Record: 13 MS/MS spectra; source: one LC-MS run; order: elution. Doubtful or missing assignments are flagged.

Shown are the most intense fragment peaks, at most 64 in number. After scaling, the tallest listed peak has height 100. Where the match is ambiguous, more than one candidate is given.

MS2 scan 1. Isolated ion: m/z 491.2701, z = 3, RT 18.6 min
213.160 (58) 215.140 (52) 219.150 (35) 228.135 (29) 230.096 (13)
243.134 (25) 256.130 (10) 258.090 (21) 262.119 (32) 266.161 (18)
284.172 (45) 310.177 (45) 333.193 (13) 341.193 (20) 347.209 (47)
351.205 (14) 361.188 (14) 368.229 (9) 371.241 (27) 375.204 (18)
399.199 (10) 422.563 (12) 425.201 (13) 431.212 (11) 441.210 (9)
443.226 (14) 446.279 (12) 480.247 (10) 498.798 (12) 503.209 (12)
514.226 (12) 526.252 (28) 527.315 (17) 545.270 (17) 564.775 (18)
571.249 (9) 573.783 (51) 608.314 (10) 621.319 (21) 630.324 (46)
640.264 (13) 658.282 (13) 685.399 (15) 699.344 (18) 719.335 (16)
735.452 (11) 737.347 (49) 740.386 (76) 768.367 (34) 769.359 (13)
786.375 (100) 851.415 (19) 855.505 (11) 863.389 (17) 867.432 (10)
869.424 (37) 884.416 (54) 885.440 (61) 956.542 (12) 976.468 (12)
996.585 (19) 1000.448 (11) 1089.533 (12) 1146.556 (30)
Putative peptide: IVLGGFVSK(cam)DDHK
P(correct): 0.60
Lower-ranked matches: IVLGGFVSKD(cam)DHK 0.15
Too few site-determining ions to place the modification firmly.
Ion assignments under the best match:
y6	786.375
y7	885.440
b2	213.160
y10 2+	573.783
y11 2+	630.324
y2	284.172
y6-H2O	768.367
GGF internal	262.119
y10	1146.556
LGG internal	228.135
y11-H2O 2+	621.319
y5	699.344
y2-H2O	266.161
LGGF internal	375.204
y10-H2O 2+	564.775
y9 2+	545.270
y7 2+	443.226
GGFV internal	361.188
y9	1089.533
y4	514.226
SK(cam)DD internal	503.209
y7-H2O	867.432
y3	399.199

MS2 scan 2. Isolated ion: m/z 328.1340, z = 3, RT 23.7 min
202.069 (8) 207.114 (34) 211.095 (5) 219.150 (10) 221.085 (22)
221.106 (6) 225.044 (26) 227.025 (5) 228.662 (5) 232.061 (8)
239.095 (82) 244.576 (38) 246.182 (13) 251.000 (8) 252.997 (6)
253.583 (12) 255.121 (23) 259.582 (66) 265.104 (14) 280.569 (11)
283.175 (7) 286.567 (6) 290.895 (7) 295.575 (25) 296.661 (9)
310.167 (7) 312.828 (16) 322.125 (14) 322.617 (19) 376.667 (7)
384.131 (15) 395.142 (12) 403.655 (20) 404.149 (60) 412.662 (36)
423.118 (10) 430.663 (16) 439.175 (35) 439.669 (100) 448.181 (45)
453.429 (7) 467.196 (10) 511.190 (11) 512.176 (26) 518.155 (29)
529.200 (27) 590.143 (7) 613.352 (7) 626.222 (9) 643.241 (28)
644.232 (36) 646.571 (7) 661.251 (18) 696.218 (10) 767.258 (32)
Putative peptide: SAYDDFVK + a calcium ion in place of two protons (+37.947 Da) (site open)
P(correct): 0.90
Ion assignments:
y7-NH3 2+	439.669
y6-NH3 2+	404.149
y7 2+	448.181
y6 2+	412.662
y5-NH3	644.232
y7-H2O 2+	439.175
y5-H2O	643.241
y6-H2O 2+	403.655
y5-NH3 2+	322.617
y5	661.251
y2	246.182
b5	590.143

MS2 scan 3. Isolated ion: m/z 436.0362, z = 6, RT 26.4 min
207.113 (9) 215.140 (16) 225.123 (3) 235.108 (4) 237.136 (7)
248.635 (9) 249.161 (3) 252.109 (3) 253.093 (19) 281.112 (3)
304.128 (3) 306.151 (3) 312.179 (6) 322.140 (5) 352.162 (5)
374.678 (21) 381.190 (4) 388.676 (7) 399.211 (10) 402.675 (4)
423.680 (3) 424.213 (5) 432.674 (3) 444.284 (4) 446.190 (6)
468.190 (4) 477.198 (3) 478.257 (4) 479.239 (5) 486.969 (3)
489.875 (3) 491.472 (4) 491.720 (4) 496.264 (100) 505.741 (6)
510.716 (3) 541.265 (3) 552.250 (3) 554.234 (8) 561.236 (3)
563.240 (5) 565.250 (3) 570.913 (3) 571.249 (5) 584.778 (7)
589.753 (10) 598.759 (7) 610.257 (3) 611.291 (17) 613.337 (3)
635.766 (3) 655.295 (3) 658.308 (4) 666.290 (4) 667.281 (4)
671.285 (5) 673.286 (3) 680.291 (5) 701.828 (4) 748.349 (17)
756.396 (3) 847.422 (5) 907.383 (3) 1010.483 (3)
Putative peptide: ELYGSVHNN(deam)GHSFSAYVHDPSHR
P(correct): 0.75
Lower-ranked matches: ELYGSVHN(deam)NGHSFSAYVHDPSHR 0.15
Ion assignments under the best match:
y4	496.264
y6 2+	374.678
HD internal	253.093
y6	748.349
y5	611.291
a2	215.140
y3	399.211
y4 2+	248.635
SF-CO internal	207.113
y10 2+	584.778
VH internal	237.136
y2	312.179
y8 2+	505.741
y4-NH3	479.239
SFS internal	322.140
y7 2+	424.213
y7	847.422
VHD internal	352.162
y4-H2O	478.257
y11 2+	658.308
GSVH internal	381.190
SF internal	235.108
y12 2+	701.828
b2-H2O	225.123
y9 2+	541.265
HN internal	252.109
y5 2+	306.151
SFS-H2O internal	304.128
y8	1010.483

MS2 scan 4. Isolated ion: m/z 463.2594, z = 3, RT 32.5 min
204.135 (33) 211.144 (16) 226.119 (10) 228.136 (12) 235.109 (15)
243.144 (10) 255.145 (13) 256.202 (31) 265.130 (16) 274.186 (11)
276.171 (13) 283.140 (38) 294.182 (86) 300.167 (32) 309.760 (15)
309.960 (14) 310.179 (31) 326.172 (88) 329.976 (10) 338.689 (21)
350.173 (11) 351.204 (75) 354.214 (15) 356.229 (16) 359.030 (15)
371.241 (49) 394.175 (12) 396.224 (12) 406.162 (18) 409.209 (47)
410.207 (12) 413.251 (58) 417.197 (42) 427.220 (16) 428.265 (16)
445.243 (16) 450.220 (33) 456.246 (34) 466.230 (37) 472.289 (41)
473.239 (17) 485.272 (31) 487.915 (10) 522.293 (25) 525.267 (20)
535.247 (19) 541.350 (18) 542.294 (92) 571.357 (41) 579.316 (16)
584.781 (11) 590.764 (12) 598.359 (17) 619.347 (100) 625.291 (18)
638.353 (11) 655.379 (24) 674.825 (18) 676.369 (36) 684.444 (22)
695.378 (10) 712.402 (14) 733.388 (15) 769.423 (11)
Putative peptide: NK(cam)IEINPIDFK
P(correct): 0.55
Lower-ranked matches: (cam)-NKIEINPIDFK 0.15
Too few site-determining ions to place the modification firmly.
Ion assignments under the best match:
y5	619.347
b4	542.294
PID internal	326.172
y2	294.182
b3	413.251
y3	409.209
b2-NH3	283.140
b2	300.167
y5 2+	310.179
y4	522.293
b5	655.379
b4-NH3	525.267
PIDF internal	473.239
y6	733.388
y2-H2O	276.171
b3-NH3	396.224
b5-NH3	638.353
b6	769.423

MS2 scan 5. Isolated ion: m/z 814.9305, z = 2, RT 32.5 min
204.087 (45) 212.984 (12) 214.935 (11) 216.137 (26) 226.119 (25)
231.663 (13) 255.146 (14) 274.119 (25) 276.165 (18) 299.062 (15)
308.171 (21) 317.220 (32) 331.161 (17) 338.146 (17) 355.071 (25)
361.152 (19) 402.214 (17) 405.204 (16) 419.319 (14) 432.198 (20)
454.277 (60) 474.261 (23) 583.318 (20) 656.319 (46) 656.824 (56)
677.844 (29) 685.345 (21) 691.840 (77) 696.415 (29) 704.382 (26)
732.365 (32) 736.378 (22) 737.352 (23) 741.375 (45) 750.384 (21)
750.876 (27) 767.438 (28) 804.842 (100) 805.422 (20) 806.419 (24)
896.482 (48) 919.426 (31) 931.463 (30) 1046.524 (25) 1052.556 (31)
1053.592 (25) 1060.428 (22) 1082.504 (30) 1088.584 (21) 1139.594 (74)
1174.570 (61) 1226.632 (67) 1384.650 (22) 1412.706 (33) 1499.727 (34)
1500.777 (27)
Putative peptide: KSWSSGVEALEHAVK with an M+1 precursor
P(correct): 0.99
Monoisotopic mass: 1626.8366 Da | Explained intensity: 56% | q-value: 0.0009
Ion assignments:
b13 2+	691.840
y11	1139.594
y12	1226.632
b11	1174.570
y4	454.277
b12 2+ 13C	656.824
y8	896.482
b12 2+	656.319
b14 2+	741.375
y14	1499.727
y13	1412.706
y3	317.220
b7	732.365
y10	1052.556
y6	696.415
y7	767.438
b2	216.137
SW internal	274.119
y14 2+	750.384
HAV internal	308.171
y5	583.318
prec-H2O 2+	805.422
SWS internal	361.152
EHA internal	338.146
b3	402.214
SSGV internal	331.161

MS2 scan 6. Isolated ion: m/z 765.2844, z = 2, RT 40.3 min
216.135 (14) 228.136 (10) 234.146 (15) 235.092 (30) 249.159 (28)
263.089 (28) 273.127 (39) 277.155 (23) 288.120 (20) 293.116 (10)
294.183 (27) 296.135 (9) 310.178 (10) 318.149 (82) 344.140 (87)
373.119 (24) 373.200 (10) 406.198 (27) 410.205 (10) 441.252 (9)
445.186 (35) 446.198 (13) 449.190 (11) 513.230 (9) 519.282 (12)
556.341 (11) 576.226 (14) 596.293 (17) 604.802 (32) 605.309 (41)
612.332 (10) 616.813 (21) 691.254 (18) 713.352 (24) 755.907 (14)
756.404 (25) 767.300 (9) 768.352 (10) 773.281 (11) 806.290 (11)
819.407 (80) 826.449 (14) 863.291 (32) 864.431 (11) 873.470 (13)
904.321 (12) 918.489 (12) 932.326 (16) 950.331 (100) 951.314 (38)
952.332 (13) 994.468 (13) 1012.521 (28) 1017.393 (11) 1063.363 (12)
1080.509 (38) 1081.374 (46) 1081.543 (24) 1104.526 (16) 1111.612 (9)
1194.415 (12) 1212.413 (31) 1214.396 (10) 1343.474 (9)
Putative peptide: SVMMMSGDDMTH(cam)M
P(correct): 0.50
Lower-ranked matches: SVMMMSGDDMTHM(cam) 0.20
Too few site-determining ions to place the modification firmly.
Ion assignments under the best match:
y8	950.331
y2	344.140
b3	318.149
y9	1081.374
y3	445.186
y7	863.291
y10	1212.413
y5	691.254
y8-H2O	932.326
y4	576.226
y9-H2O	1063.363
y10-H2O	1194.415
b4	449.190
y6	806.290
y11	1343.474

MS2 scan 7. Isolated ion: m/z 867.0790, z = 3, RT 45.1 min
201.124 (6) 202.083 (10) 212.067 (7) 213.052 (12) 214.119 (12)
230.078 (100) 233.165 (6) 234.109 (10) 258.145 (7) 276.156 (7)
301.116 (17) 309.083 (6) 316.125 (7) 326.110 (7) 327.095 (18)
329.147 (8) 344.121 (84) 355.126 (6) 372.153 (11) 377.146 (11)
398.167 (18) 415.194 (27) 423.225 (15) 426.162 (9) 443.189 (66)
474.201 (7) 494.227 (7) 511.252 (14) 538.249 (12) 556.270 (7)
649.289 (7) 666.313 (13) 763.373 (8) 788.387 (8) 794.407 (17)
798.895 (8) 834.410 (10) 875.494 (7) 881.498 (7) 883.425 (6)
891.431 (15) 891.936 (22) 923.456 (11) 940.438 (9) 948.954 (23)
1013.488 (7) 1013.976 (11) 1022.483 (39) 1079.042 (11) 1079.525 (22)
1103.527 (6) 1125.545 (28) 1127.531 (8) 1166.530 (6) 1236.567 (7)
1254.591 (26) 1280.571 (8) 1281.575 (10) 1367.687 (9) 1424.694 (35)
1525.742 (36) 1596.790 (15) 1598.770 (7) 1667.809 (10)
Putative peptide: NDNVIFN(deam)NAATGLETTEKQDFEK
P(correct): 0.85
Lower-ranked matches: NDNVIFNN(deam)AATGLETTEKQDFEK 0.15
Too few site-determining ions to place the modification firmly.
Monoisotopic mass: 2598.2086 Da | Explained intensity: 82% | Protein: Transferrin (LOC113509694, Q6UQ29) | Position in protein: 644-666
Ion assignments under the best match:
b2	230.078
b3	344.121
b4	443.189
y18 2+	1022.483
y13	1525.742
y12	1424.694
y9	1125.545
a4	415.194
y10	1254.591
y17 2+	948.954
y16 2+ 13C	891.936
b3-NH3	327.095
y6	794.407
N(deam)NA internal	301.116
y16 2+	891.431
y3	423.225
y14	1596.790
y5	666.313
b2-NH3	213.052
NV internal	214.119
y4	538.249
y18-NH3 2+	1013.976
y7	923.456
FN(deam)N internal	377.146
N(deam)NAA internal	372.153
a2	202.083
y15	1667.809
y15 2+	834.410
y11	1367.687
b4-NH3	426.162
y17-NH3 2+	940.438
y13 2+	763.373
DNV internal	329.147
y14 2+	798.895
b2-H2O	212.067
a3	316.125
b3-H2O	326.110
b5	556.270
y5-NH3	649.289
y10-H2O	1236.567
y2	276.156
y18-H2O 2+	1013.488
y2-H2O	258.145

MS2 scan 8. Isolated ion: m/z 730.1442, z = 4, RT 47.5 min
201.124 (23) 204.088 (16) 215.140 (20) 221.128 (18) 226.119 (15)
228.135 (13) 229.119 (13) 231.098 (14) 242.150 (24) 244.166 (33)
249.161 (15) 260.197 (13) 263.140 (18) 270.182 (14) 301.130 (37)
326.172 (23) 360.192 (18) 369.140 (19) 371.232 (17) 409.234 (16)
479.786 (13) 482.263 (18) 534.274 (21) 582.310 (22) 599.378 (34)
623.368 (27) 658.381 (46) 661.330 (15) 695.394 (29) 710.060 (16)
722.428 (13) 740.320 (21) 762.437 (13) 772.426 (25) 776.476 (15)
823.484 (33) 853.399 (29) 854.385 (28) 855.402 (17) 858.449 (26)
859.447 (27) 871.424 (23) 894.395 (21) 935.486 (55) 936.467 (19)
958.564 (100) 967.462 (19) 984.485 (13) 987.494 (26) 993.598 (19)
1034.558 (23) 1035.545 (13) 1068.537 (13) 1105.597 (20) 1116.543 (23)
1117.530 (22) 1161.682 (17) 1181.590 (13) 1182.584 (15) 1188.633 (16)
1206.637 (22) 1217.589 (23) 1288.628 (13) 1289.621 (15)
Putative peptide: YHLNIYSHPELGK(cam)FPAGITVTLPHR
P(correct): 0.20
Lower-ranked matches: YHLNIYSH(cam)PELGKFPAGITVTLPHR 0.10; YHLNIYSHPE(cam)LGKFPAGITVTLPHR 0.05
Too few site-determining ions to place the modification firmly.
Ion assignments under the best match:
b2	301.130
y7	823.484
y5	623.368
y9	993.598
y11	1161.682
y3	409.234
b17 3+	661.330
y6	722.428

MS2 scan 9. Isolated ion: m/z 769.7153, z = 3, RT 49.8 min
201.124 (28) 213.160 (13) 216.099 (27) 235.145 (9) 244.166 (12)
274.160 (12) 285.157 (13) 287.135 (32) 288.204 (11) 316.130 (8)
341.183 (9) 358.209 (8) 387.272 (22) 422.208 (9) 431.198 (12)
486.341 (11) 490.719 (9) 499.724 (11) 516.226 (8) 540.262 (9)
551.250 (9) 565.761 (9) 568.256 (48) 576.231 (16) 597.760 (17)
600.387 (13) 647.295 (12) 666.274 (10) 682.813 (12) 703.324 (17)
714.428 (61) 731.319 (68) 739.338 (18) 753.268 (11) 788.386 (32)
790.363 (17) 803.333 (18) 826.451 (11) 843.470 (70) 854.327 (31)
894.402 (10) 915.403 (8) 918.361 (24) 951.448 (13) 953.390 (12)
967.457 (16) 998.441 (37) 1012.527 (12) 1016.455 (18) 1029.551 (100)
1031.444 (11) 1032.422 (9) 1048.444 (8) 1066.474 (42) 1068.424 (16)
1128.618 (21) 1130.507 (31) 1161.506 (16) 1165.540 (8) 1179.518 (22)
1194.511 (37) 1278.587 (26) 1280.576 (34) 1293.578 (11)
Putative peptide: M(cam)LEHYPSTYVWENNVVIR
P(correct): 0.25
Lower-ranked matches: (cam)-MLEHYPSTYVWENNVVIR 0.20; MLE(cam)HYPSTYVWENNVVIR 0.20; MLEH(cam)YPSTYVWENNVVIR 0.05
Too few site-determining ions to place the modification firmly.
Ion assignments under the best match:
y8	1029.551
y7	843.470
b5	731.319
y6	714.428
b4	568.256
b8-H2O	998.441
b10	1278.587
y3	387.272
b9	1179.518
y9	1128.618
b8	1016.455
a5	703.324
b9-H2O	1161.506
y5	600.387
VI internal	213.160
a2	274.160
y8-NH3	1012.527
b3	431.198
y7-NH3	826.451
y2	288.204
b8-H2O 2+	499.724
y4	486.341
a4	540.262
b7	915.403
WE internal	316.130

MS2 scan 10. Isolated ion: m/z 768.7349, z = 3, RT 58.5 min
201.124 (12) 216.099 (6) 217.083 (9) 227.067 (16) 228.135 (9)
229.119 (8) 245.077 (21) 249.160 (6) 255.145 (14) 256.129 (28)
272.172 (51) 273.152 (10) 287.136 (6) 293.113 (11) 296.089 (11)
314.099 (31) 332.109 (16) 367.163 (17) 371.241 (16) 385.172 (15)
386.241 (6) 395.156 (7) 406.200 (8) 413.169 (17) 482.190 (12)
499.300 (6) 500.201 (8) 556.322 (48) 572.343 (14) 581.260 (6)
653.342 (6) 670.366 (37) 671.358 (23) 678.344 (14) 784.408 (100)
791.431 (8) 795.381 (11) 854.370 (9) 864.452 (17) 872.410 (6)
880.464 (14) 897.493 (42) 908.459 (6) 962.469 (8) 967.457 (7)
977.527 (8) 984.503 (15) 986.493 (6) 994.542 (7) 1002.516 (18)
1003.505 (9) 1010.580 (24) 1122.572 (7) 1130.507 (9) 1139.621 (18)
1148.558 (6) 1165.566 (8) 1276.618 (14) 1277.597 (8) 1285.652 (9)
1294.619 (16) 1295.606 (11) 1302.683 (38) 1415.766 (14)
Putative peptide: EDSVSVSK(cam)IYELLNNGQVPR
P(correct): 0.70
Ion assignments:
y7	784.408
y2	272.172
y5	556.322
y8	897.493
y11	1302.683
y6	670.366
b3-H2O	314.099
y9	1010.580
b2	245.077
y10	1139.621
b9	1002.516
b4-H2O	413.169
b3	332.109
b2-H2O	227.067
y3	371.241
b11	1294.619
b9-H2O	984.503
y2-NH3	255.145
y8-NH3	880.464
b11-H2O	1276.618
y12	1415.766
YE internal	293.113
a2	217.083
LN internal	228.135
y11-NH3	1285.652
b11-NH3	1277.597
b10	1165.566
b5-H2O	500.201
IYE internal	406.200
SK(cam)I internal	386.241
b10-NH3	1148.558
y4	499.300
y6-NH3	653.342
b8-NH3	872.410

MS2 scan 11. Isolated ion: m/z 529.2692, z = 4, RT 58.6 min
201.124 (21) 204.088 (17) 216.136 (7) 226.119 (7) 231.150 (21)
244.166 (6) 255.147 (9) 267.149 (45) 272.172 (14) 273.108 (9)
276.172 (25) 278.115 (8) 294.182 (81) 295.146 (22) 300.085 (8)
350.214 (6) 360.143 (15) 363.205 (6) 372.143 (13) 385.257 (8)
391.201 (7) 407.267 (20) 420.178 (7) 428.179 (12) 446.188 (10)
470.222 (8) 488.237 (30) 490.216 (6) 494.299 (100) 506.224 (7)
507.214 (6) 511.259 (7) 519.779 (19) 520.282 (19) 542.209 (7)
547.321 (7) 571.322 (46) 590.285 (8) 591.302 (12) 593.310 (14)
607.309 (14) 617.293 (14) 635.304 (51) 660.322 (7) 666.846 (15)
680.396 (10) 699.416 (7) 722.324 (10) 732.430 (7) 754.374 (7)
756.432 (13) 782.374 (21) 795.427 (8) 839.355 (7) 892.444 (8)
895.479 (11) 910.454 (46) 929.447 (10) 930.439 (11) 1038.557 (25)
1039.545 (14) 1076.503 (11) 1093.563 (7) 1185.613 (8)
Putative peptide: KSEE(me)FFFFKDDSVSLFK
P(correct): 0.45
Lower-ranked matches: KSE(me)EFFFFKDDSVSLFK 0.45
Too few site-determining ions to place the modification firmly.
Protein: Arylphorin (LOC113516268, Q24995) | Position in protein: 572-588
Ion assignments under the best match:
y4	494.299
y2	294.182
b5	635.304
y8	910.454
FF-CO internal	267.149
b4	488.237
y9	1038.557
y2-H2O	276.172
FF internal	295.146
SL internal	201.124
b6	782.374
y3	407.267
y9 2+ 13C	520.282
y9 2+	519.779
SEE(me) internal	360.143
y11 2+	666.846
y10 2+	593.310
b5-H2O	617.293
a5	607.309
b8	1076.503
KDDS internal	446.188
b7	929.447
y6	680.396
EE(me) internal	273.108
b4-H2O	470.222
y7	795.427
y8-H2O	892.444
y10	1185.613
b10 2+	660.322
FKDD internal	506.224
FKD internal	391.201
b2	216.136
EE(me)F internal	420.178
y9-NH3 2+	511.259
SEE(me)F internal	507.214

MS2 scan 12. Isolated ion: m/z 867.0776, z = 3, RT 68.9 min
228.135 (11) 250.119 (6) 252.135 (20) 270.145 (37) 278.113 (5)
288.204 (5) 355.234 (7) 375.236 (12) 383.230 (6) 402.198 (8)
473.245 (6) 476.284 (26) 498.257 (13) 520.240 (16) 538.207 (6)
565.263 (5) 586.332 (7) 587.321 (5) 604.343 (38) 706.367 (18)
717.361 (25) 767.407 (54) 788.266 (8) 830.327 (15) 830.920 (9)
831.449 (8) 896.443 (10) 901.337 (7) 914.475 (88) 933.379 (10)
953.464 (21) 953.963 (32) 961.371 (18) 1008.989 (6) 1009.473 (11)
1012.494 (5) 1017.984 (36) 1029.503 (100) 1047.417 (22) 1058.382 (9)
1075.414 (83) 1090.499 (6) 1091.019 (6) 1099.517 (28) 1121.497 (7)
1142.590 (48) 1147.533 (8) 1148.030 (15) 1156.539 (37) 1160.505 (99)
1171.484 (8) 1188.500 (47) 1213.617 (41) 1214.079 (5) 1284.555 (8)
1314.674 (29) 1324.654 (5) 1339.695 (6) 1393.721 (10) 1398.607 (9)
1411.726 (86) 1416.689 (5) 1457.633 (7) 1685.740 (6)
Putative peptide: SSINYENMNIPTALDFYQTSLR + a sodium ion in place of a proton (+21.982 Da) (site open)
P(correct): 0.90
Protein: Arylphorin (LOC113516268, Q24995) | Position in protein: 405-426
Ion assignments:
y8	1029.503
a10	1160.505
y7	914.475
y12	1411.726
b9	1075.414
y6	767.407
y9	1142.590
b10	1188.500
y10	1213.617
y5	604.343
b3-H2O	270.145
y19 2+	1156.539
y17 2+	1017.984
y11	1314.674
y18 2+	1099.517
y4	476.284
a9	1047.417
y12 2+	706.367
b8	961.371
y19-NH3 2+	1148.030
b7	830.327
PTALD internal	498.257
y3	375.236
y17-NH3 2+	1009.473
IN internal	228.135
y12-H2O	1393.721
a8	933.379
b9-NH3	1058.382
b4	402.198
b10-NH3	1171.484
y19-H2O 2+	1147.533
y5-H2O	586.332
b13	1457.633
NY-CO internal	250.119
b15	1685.740
IPTA internal	383.230
y2	288.204
NY internal	278.113
b5	565.263
y5-NH3	587.321

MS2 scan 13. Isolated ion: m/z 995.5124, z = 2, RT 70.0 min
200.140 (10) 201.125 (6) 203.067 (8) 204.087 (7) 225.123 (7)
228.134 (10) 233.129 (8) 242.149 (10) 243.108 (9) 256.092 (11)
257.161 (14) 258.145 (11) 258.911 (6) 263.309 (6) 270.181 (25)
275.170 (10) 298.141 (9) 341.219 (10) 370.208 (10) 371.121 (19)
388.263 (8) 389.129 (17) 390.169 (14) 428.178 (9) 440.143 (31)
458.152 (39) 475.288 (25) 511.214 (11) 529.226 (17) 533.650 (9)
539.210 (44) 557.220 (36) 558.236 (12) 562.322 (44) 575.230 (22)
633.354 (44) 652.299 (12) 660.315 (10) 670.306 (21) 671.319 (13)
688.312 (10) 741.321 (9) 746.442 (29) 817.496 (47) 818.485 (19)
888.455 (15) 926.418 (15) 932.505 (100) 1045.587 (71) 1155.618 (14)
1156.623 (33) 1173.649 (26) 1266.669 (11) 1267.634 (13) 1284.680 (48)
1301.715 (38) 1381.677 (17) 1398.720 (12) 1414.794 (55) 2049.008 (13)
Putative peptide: EGSDSVLQQLN(deam)ALASSLQK with an M+1 precursor
P(correct): 0.90
Monoisotopic mass: 1988.0062 Da | Explained intensity: 66%
Ion assignments:
y9	932.505
y10	1045.587
y13	1414.794
y12-NH3	1284.680
y6	633.354
y5	562.322
b5-H2O	458.152
y12	1301.715
b6-H2O	557.220
y11-NH3	1156.623
y7	746.442
y11	1173.649
y4	475.288
b6	575.230
b7-H2O	670.306
b4-H2O	371.121
b4	389.129
b9-H2O	926.418
y2-H2O	257.161
y11-H2O	1155.618
b3-H2O	256.092
y2-NH3	258.145
VLQ internal	341.219
LQQ internal	370.208
LQ internal	242.149
a7	660.315
y2	275.170
b7	688.312
y3	388.263
SD internal	203.067
SL internal	201.125

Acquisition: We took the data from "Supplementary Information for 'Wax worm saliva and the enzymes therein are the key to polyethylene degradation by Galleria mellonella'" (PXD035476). Species: Galleria mellonella. Saliva diluted in Tris-Cl/NaCl/DTT/glycerol buffer; tryptic peptides separated on Easy-nLC 1000 with PepMap C18 (15 cm), 60 min gradient; Q Exactive HF, data-dependent top-15 HCD, positive mode; Sequest/Proteome Discoverer search. Recorded for this sample: material: saliva; time: larva; medium: beeswax. The digest was prepared with trypsin. Which instrument? Q Exactive HF.